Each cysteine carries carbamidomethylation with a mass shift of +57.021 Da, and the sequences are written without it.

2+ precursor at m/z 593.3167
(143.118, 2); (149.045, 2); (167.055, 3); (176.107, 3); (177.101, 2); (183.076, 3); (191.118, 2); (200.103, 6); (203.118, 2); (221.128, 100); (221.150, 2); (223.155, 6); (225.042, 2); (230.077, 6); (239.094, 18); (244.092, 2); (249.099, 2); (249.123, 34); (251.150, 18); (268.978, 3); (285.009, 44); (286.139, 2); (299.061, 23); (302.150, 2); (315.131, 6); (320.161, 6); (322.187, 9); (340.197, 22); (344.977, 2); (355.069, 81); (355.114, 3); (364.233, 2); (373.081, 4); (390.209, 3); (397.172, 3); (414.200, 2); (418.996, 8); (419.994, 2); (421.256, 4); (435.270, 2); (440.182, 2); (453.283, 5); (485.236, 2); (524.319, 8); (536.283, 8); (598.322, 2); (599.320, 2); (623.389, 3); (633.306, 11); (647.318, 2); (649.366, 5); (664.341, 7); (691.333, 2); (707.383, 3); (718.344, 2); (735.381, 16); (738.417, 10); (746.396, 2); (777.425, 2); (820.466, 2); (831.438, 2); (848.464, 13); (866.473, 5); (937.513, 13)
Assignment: TFAQDVALHIA - 99%
Modified residues: none
Elemental formula: C54H84N14O16
Matched intensity: 43%
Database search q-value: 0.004
Source protein: Elongation factor Ts (tsf, P61331)
Location: 183-193
Taxon: Bdellovibrio bacteriovorus
Neutral mass: 1184.619 Da
Cleavage: one end was not made by the enzyme
Marked peaks:
(143.118, 2) (unassigned); (149.045, 2) (unassigned); (167.055, 3) (unassigned); (176.107, 3) (unassigned); (177.101, 2) (unassigned); (183.076, 3) (unassigned); (191.118, 2) (unassigned); (200.103, 6) (unassigned); (203.118, 2) (unassigned); (221.128, 100) (a2); (221.150, 2) (unassigned); (223.155, 6) (unassigned); (225.042, 2) (unassigned); (230.077, 6) (unassigned); (239.094, 18) (unassigned); (244.092, 2) (unassigned); (249.099, 2) (unassigned); (249.123, 34) (b2); (251.150, 18) (unassigned); (268.978, 3) (unassigned); (285.009, 44) (unassigned); (286.139, 2) (internal-DVA); (299.061, 23) (unassigned); (302.150, 2) (b3-H2O); (315.131, 6) (internal-AQD); (320.161, 6) (b3); (322.187, 9) (y3-H2O); (340.197, 22) (y3); (344.977, 2) (unassigned); (355.069, 81) (unassigned); (355.114, 3) (unassigned); (364.233, 2) (internal-LHI); (373.081, 4) (unassigned); (390.209, 3) (unassigned); (397.172, 3) (unassigned); (414.200, 2) (internal-AQDV); (418.996, 8) (unassigned); (419.994, 2) (unassigned); (421.256, 4) (internal-VALH); (435.270, 2) (y4-H2O); (440.182, 2) (unassigned); (453.283, 5) (y4); (485.236, 2) (unassigned); (524.319, 8) (y5); (536.283, 8) (unassigned); (598.322, 2) (unassigned); (599.320, 2) (unassigned); (623.389, 3) (y6); (633.306, 11) (unassigned); (647.318, 2) (unassigned); (649.366, 5) (unassigned); (664.341, 7) (unassigned); (691.333, 2) (unassigned); (707.383, 3) (unassigned); (718.344, 2) (unassigned); (735.381, 16) (unassigned); (738.417, 10) (y7); (746.396, 2) (unassigned); (777.425, 2) (unassigned); (820.466, 2) (unassigned); (831.438, 2) (unassigned); (848.464, 13) (y8-H2O); (866.473, 5) (y8); (937.513, 13) (y9)

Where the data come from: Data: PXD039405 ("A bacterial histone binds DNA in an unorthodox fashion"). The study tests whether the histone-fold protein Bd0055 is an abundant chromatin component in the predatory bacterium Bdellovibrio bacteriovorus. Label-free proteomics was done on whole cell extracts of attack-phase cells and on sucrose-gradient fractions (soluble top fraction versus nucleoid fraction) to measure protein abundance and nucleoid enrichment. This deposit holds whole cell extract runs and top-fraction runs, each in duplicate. Sample conditions: organism: Bdellovibrio bacteriovorus; material: cells; extract: whole cell extract; method: Q Exactive, HCD, 120 min gradient. Digest: trypsin. Which fragmentation method? HCD.